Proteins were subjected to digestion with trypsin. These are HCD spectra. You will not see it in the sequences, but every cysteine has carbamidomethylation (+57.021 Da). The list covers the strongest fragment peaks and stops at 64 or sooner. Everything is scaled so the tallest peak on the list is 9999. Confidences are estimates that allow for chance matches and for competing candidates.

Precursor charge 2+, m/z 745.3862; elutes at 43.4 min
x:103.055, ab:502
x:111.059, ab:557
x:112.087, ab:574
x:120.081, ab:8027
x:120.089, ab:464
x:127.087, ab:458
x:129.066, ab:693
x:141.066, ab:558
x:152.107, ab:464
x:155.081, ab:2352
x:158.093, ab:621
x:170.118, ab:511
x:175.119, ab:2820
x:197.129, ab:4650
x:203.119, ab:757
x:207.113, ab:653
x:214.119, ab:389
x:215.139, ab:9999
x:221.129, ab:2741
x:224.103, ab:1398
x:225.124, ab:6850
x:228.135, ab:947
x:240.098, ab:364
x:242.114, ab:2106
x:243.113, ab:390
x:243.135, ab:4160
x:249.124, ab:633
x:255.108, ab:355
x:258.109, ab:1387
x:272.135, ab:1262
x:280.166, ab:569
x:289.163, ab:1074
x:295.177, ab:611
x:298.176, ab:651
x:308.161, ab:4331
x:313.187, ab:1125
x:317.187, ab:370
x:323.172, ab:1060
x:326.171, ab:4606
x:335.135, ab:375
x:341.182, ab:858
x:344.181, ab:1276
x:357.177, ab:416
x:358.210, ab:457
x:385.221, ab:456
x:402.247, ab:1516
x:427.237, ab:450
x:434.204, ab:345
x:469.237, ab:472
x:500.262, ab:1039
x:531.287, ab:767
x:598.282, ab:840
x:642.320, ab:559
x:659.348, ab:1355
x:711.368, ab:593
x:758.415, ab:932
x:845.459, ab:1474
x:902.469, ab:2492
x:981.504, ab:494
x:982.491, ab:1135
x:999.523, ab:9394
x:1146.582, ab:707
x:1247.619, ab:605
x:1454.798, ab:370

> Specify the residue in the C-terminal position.
Arginine, written R.

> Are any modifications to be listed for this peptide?
No, nothing to report.

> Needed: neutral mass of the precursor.
Result 1488.758 Da; calc: (m/z − 1.00728) × 2.

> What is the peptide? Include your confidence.
ELTFPGSVQEINR
Conf.: 99%

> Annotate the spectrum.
{"112.09": "R-NH3 immonium", "120.08": "F immonium", "127.09": "int PG-CO", "155.08": "int PG", "158.09": "y1-NH3", "175.12": "y1", "215.14": "a2", "221.13": "int TF-CO", "224.10": "int PGS-H2O", "225.12": "b2-H2O", "228.14": "int VQ", "240.10": "int QE-H2O", "242.11": "int PGS", "243.14": "b2", "249.12": "int TF", "258.11": "int QE", "272.14": "y2-NH3", "289.16": "y2", "326.17": "b3-H2O", "341.18": "int PGSV", "344.18": "b3", "357.18": "int VQE", "385.22": "y3-NH3", "402.25": "y3", "500.26": "y9^2", "531.29": "y4", "598.28": "int PGSVQE", "642.32": "y5-NH3", "659.35": "y5", "758.42": "y6", "845.46": "y7", "902.47": "y8", "981.50": "y9-H2O", "982.49": "y9-NH3", "999.52": "y9", "1146.58": "y10"}

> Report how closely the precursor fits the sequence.
The theoretical value, m/z 745.3859, yields a relative error of +0.4 ppm.